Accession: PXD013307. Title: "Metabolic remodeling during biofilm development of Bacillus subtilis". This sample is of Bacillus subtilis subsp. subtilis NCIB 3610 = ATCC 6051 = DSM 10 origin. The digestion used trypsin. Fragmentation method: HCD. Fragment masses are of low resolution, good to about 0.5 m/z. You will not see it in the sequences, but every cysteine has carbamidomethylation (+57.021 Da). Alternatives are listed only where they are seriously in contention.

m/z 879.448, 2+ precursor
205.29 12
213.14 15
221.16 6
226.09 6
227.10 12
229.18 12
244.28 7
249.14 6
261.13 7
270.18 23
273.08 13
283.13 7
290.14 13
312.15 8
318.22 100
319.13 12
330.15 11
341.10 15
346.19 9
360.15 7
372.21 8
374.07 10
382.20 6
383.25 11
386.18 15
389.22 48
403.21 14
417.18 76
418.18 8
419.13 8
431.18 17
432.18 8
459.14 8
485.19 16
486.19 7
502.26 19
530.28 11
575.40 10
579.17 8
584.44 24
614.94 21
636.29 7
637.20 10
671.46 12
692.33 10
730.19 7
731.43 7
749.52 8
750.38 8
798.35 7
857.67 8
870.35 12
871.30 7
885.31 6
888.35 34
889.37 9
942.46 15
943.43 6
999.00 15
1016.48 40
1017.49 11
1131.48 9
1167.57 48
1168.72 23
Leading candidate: FGIVIPDQPVLCEDR
Assignment confidence: high
Modified residues: only the fixed ones; Elemental formula: C78H124N20O24S; Protein match: Probable xanthine dehydrogenase subunit D (pucD, O32144); Position in protein: 76-90; Taxon: Bacillus subtilis; Neutral mass: 1756.881 Da
Ions assigned: 273.08: y2-NH3+; 290.14: y2+ or a3+; 318.22: b3+; 389.22: a4+; 417.18: b4+; 418.18: b4+ iso1; 502.26: a5+; 530.28: b5+; 579.17: y4+; 614.94: y10++; 671.46: y11++; 692.33: y5+; 888.35: y7+; 889.37: y7+ iso1; 1016.48: y8+; 1017.49: y8+ iso1; 1131.48: y9+